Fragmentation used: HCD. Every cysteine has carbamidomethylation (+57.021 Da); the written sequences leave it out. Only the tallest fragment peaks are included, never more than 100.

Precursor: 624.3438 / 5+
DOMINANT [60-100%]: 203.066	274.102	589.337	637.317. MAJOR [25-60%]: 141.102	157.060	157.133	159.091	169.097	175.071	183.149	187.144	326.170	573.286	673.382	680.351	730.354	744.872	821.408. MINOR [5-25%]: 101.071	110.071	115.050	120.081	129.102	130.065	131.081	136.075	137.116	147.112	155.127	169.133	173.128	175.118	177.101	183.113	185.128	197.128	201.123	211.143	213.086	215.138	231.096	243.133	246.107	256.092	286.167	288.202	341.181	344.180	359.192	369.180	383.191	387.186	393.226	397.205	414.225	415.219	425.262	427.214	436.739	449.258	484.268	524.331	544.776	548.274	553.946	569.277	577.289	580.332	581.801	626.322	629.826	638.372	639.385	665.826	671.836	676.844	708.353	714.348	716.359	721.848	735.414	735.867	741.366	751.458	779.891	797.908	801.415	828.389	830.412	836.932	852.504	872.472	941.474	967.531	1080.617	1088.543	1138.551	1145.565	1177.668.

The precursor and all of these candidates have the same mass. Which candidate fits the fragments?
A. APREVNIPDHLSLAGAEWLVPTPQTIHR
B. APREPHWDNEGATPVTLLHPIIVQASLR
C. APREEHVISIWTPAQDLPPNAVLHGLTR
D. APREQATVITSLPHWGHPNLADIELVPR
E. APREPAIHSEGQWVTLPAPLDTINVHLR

Option E.

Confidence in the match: 90%
Peaks accounted for: 274.102 [internal SEG], 589.337 [y10²⁺], 637.317 [b12²⁺], 730.354 [b13²⁺], 159.091 [Imm-W], 573.286 [b11²⁺], 673.382 [y12²⁺], 821.408 [b15-H2O²⁺], 326.170 [internal PLD], 169.097 [b2], 141.102 [a2], 967.531 [y8], 1145.565 [b11], 852.504 [y7], 1177.668 [y10], 735.414 [b7], 638.372 [y5], 425.262 [y3], 553.946 [b15³⁺], 110.071 [Imm-H], 544.776 [b10²⁺], 779.891 [b14²⁺], 393.226 [y10³⁺], 175.118 [y1], 830.412 [b15²⁺], 397.205 [internal APLD], 751.458 [y6], 449.258 [y12³⁺], 1080.617 [y9], 1088.543 [b10], 256.092 [internal SEG-H2O], 872.472 [b8], 288.202 [y2], 580.332 [y10-H2O²⁺], 436.739 [b8²⁺], 524.331 [y4], 721.848 [b13-NH3²⁺], 484.268 [y8²⁺], 101.071 [Imm-Q]